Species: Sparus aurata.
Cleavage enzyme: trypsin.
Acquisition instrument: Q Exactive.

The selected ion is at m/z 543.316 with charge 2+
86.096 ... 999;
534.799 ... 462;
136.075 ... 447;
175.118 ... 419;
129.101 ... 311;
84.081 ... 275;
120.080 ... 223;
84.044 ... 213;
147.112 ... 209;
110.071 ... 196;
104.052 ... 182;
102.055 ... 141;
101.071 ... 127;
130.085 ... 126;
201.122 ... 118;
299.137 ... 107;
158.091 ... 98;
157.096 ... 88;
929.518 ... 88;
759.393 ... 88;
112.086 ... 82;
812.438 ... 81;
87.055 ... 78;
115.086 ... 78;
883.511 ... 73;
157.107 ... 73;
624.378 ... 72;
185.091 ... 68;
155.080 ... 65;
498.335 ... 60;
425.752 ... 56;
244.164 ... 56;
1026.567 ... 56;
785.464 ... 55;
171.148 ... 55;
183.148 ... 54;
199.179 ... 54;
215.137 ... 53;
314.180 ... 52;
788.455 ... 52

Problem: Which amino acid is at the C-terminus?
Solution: R = arginine.

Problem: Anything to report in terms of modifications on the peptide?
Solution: No, none to report.

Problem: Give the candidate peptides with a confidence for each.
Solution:
1. RGSPLLMGVR, probability 0.99

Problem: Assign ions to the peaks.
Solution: 86.096 is imm(L/I) | 104.052 is imm(M) | 112.086 is imm(R-NH3) | 129.101 is int GV-CO | 157.096 is int GV | 157.107 is y1-H2O | 158.091 is y1-NH3 | 175.118 is y1 | 185.091 is int SP | 314.180 is y3-NH3 | 534.799 is precursor-NH3(2+) | 624.378 is b6 | 785.464 is y7 | 812.438 is b8 | 929.518 is y9

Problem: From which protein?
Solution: glutamine--fructose-6-phosphate transaminase (isomerizing) (GFPT1, A0A671UHW3), residues 191 to 200.

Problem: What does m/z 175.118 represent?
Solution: At m/z 175.118: y1, corresponding to the last residue (R), charge 1+.

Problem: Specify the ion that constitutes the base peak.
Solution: mz=86.096; ion=imm(L/I); description=the immonium ion of leucine or isoleucine